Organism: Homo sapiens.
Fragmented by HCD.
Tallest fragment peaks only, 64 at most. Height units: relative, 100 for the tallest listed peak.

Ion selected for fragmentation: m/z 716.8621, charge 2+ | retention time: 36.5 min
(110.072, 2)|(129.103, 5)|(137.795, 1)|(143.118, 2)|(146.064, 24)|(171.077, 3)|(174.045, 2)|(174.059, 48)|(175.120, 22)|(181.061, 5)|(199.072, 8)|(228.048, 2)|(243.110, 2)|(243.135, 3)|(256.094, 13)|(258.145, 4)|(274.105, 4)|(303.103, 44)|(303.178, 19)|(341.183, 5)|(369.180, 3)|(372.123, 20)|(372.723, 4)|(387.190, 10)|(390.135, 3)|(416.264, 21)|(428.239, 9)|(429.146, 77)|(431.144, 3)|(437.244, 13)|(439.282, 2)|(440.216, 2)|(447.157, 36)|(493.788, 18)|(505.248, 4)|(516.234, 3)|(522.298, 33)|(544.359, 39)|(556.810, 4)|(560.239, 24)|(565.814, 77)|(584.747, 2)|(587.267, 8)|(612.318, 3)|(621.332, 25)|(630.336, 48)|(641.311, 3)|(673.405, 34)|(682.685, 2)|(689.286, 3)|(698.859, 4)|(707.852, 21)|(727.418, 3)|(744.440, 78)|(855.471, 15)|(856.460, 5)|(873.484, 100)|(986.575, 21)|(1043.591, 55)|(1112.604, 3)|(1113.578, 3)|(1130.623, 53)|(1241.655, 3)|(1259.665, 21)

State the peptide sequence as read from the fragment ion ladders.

The neutral mass is 1431.710 Da for the 2+ precursor at m/z 716.8621.

We read the y series from the C-terminus, starting from water plus a proton (19.018):
y1 175.120: +156.102 = R
y2 303.178: +128.058 = Q
y3 416.264: +113.086 = L/I
y4 544.359: +128.095 = K
y5 673.405: +129.046 = E
y6 744.440: +71.035 = A
y7 873.484: +129.044 = E
y8 986.575: +113.091 = L/I
y9 1043.591: +57.016 = G
y10 1130.623: +87.032 = S
y11 1259.665: +129.042 = E
Delta mass, final y ion to intact peptide (MH+): 173.05 = M with the terminal +42.01

The b ladder begins at 1.007 (a proton) and is read from the N-terminus:
b1 174.059: +173.052 = M with the terminal +42.01
b2 303.103: +129.044 = E
b3 390.135: +87.032 = S
b4 447.157: +57.022 = G
b5 560.239: +113.082 = L/I
b6 689.286: +129.047 = E

The spectrum is assigned to (ac)-MESGLEAEKLQR, calculated mass 1431.703 Da. The ladders do not distinguish L from I.

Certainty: high, 99%
Identified fragments:
- 175.120: y1
- 303.178: y2
- 416.264: y3
- 544.359: y4
- 673.405: y5
- 744.440: y6
- 372.723: y6++
- 873.484: y7
- 437.244: y7++
- 986.575: y8
- 493.788: y8++
- 1043.591: y9
- 522.298: y9++
- 1130.623: y10
- 565.814: y10++
- 1259.665: y11
- 630.336: y11++
- 174.059: b1
- 303.103: b2
- 390.135: b3
- 447.157: b4
- 560.239: b5
- 689.286: b6
- 727.418: y6-NH3
- 855.471: y7-H2O
- 856.460: y7-NH3
- 428.239: y7-H2O++
- 1112.604: y10-H2O
- 556.810: y10-H2O++
- 1241.655: y11-H2O
- 621.332: y11-H2O++
- 372.123: b3-H2O
- 429.146: b4-H2O
- 146.064: a1
- 707.852: p-H2O++
- 243.135: internal LE
- 256.094: internal ESG-H2O
- 258.145: internal EK
- 274.105: internal ESG
- 387.190: internal ESGL